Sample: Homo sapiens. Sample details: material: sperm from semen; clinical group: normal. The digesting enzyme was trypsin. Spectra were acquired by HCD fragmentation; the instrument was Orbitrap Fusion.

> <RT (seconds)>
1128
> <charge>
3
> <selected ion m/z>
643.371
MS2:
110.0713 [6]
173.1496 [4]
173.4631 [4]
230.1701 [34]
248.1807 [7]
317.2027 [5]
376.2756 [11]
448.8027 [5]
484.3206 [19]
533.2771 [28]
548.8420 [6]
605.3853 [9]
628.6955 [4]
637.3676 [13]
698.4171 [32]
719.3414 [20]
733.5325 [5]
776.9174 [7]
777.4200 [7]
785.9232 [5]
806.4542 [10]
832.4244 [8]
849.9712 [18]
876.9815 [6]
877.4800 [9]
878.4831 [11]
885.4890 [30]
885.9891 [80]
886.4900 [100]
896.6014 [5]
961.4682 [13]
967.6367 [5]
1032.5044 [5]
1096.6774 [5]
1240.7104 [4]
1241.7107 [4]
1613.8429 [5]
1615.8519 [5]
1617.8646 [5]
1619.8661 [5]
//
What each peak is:
230.1701  intact tag
317.2027  b1
376.2756  y1
448.8027  y3^2
484.3206  y4^2
533.2771  b3
548.8420  y5^2
605.3853  y6^2
637.3676  precursor-H2O^3
698.4171  y8^2
719.3414  b5
733.5325  y2
776.9174  b10^2
777.4200  b10^2 isotope
806.4542  y10^2
832.4244  b6
896.6014  y3
961.4682  b7
967.6367  y4
1032.5044  b8
1096.6774  y5
Top candidate: (+229.16)-STDGEIEAYK(+229.16)K(+229.16) - high
Mods: a TMT 6/10/11-plex tag on the N-terminus, a TMT 6/10/11-plex tag on K10 and a TMT 6/10/11-plex tag on K11; Calculated monoisotopic mass: 1927.0871 Da; Share of listed intensity explained: 45%; Precursor neutral mass: 1927.091 Da; Order not fixed by the main ion series: T2-D3, G4-E5